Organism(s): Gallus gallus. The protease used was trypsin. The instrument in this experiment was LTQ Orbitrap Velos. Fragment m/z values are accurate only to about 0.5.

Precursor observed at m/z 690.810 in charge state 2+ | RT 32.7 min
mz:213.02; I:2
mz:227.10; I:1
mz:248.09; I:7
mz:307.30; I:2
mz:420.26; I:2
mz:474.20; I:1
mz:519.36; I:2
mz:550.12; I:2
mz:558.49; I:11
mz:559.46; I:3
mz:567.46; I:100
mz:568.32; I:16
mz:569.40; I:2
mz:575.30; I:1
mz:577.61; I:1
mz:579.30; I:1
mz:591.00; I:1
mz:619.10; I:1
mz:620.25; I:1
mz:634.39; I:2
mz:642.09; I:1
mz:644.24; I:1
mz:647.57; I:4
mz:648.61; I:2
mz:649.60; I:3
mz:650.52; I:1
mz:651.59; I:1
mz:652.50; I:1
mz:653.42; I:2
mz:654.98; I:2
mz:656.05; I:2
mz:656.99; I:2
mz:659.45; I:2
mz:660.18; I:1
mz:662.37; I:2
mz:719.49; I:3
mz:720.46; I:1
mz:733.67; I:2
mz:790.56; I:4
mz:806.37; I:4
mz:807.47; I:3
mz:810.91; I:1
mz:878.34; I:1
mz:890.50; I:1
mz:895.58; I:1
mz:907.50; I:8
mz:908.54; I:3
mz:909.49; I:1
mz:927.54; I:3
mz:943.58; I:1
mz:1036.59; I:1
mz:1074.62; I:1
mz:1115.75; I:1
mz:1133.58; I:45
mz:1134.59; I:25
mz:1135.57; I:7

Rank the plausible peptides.
SC[Carbamidomethyl]PETSAEVLC[Carbamidomethyl]K 0.99

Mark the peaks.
{"307.30": "y2", "519.36": "y4", "719.49": "y6", "806.37": "y7", "907.50": "y8", "1133.58": "y10", "567.46": "y10++", "647.57": "y11++", "248.09": "b2", "558.49": "y10-H2O++", "720.46": "y6 isotope", "908.54": "y8 isotope", "1134.59": "y10 isotope"}

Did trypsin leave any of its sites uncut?
No, none.

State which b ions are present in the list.
b2.

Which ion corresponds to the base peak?
The m/z 567.46 peak is y10++, meaning the last 10 residues (PETSAEVLCK), charge 2+.

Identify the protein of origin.
Peroxisomal carnitine O-octanoyltransferase (CROT, A0A8V0XIT0), residues 583 to 594.